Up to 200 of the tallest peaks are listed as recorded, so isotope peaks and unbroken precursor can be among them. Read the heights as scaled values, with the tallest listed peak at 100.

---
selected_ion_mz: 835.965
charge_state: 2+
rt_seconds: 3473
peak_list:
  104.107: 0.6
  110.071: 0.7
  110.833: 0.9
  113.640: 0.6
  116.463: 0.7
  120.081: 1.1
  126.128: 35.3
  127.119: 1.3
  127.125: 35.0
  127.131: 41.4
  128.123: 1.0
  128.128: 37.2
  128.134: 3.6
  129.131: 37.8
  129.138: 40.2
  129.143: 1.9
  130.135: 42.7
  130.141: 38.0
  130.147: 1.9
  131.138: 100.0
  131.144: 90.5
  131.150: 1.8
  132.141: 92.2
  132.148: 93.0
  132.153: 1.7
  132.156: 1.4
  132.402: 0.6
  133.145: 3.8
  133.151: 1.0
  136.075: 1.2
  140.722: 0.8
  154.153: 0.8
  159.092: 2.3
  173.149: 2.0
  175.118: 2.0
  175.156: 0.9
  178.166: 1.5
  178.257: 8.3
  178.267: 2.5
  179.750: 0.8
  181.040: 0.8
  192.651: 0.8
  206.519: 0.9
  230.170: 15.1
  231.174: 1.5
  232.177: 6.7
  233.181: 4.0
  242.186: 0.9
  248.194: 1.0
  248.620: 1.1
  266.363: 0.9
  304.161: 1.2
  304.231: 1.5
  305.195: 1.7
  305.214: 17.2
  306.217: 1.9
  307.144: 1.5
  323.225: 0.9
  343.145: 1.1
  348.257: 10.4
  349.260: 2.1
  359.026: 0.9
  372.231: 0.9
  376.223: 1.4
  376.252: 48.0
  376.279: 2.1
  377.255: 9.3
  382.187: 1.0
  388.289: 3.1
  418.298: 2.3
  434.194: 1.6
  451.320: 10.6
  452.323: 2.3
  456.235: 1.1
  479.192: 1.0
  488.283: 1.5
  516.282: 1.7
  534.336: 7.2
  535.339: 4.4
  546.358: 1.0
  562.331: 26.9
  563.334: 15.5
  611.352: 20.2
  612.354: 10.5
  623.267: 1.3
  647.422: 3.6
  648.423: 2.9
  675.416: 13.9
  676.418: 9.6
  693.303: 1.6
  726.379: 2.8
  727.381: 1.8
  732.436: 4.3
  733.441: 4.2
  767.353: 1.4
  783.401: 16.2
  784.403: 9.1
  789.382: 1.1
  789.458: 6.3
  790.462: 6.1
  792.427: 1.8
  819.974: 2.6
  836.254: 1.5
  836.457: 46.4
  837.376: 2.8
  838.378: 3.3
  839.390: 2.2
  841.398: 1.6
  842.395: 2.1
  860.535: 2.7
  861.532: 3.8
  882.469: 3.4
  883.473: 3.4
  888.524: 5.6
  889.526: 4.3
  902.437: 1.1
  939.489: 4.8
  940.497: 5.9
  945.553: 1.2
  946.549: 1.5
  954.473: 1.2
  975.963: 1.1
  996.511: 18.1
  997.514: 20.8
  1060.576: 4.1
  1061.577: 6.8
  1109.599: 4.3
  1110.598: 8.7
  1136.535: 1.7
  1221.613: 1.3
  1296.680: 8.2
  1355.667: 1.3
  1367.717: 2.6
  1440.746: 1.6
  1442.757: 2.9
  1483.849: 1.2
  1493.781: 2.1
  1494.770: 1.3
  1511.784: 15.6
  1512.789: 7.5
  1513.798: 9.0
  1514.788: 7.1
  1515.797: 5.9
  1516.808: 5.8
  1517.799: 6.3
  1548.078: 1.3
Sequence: (+304.21)-AWIGGVGDC(+57.02)K(+304.21)
Probability correct: 99%
Calculated monoisotopic mass: 1669.9107 Da; Explained intensity: 79%; Bonds covered: 9 of 9
Labelled peaks:
126.128 reporter
127.119 reporter
127.125 reporter
127.131 reporter
128.123 reporter
128.128 reporter
128.134 reporter
129.131 reporter
129.138 reporter
129.143 reporter
130.135 reporter
130.141 reporter
130.147 reporter
131.138 reporter
131.144 reporter
131.150 reporter
132.141 reporter
132.148 reporter
132.153 reporter
133.145 reporter
133.151 reporter
159.092 W immonium
305.214 tag ion
306.217 tag ion 13C
348.257 a1
349.260 a1 13C
376.252 b1
377.255 b1 13C
451.320 y1
452.323 y1 13C
534.336 a2
535.339 a2 13C
562.331 b2
563.334 b2 13C
611.352 y2
612.354 y2 13C
647.422 a3
648.423 a3 13C
675.416 b3
676.418 b3 13C
726.379 y3
727.381 y3 13C
732.436 b4
783.401 y4
784.403 y4 13C
789.458 b5
790.462 b5 13C
860.535 a6
882.469 y5
883.473 y5 13C
888.524 b6
889.526 b6 13C
939.489 y6
945.553 b7
946.549 b7 13C
996.511 y7
997.514 y7 13C
1060.576 b8
1109.599 y8

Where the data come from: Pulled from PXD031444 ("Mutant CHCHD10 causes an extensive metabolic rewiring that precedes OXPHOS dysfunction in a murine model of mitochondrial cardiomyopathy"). Organism of origin: Mus musculus. Sample conditions: material: heart. Proteolysis: trypsin. Fragmentation by HCD; spectra measured on Orbitrap Fusion Lumos.